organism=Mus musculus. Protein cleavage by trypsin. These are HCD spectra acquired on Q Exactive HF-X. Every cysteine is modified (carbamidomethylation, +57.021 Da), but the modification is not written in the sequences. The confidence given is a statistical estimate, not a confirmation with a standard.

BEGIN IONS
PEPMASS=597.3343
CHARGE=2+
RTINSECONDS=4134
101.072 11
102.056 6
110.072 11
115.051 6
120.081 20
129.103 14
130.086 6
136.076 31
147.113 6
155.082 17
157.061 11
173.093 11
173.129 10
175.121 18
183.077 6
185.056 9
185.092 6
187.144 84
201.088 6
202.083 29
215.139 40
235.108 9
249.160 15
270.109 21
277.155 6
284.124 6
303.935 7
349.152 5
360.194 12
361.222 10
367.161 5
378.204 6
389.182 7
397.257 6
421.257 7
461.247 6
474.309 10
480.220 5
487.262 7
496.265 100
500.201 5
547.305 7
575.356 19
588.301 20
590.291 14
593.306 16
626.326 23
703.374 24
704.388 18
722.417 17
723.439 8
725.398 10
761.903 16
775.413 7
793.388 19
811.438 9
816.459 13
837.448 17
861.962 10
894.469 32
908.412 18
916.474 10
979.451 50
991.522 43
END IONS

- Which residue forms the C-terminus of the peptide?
  Arginine, R.

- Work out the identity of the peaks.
  175.121 is y1, 461.247 is y4, 590.291 is y5, 703.374 is y6, 816.459 is y7, 215.139 is b2, 378.204 is b3, 187.144 is a2, 101.072 is imm. Q, 102.056 is imm. E, 136.076 is imm. Y

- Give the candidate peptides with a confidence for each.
  LTYLLETQGR (90%)
Another precursor seems to contribute: SNPGDFTLSVR [z=2] - 202.083 is b2, 361.222 is y3, 575.356 is y5, 722.417 is y6, 837.448 is y7, 894.469 is y8, 991.522 is y9